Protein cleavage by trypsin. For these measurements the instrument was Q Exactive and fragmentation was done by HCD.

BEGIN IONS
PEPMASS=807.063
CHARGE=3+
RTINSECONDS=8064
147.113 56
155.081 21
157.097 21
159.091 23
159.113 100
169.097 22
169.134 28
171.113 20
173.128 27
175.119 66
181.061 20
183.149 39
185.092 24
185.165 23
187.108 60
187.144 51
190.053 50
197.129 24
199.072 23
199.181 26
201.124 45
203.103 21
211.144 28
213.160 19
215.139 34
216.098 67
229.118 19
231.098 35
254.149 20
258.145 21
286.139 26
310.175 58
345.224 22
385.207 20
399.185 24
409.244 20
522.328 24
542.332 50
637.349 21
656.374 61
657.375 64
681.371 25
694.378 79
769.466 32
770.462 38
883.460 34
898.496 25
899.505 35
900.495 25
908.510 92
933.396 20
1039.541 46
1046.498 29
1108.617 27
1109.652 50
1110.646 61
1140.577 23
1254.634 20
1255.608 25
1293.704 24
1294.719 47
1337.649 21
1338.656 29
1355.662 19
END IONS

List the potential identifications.
SVTEFNGDTITNTMTLGDIVYK (99%)

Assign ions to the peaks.
147.113 y1, 310.175 y2, 409.244 y3, 522.328 y4, 637.349 y5, 694.378 y6, 908.510 y8, 1039.541 y9, 1140.577 y10, 1254.634 y11, 1355.662 y12, 187.108 b2, 1338.656 y12-NH3, 169.097 b2-H2O, 399.185 b4-H2O, 933.396 b9-H2O, 1046.498 b10-H2O, 159.113 a2, 286.139 int. LGD, 385.207 int. GDIV

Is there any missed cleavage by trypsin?
There are none.

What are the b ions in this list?
b2.

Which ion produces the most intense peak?
m/z 159.113 = a2; the first 2 residues (SV), charge 1+, minus CO.

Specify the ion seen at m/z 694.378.
m/z 694.378 represents y6, namely the last 6 residues (GDIVYK), charge 1+.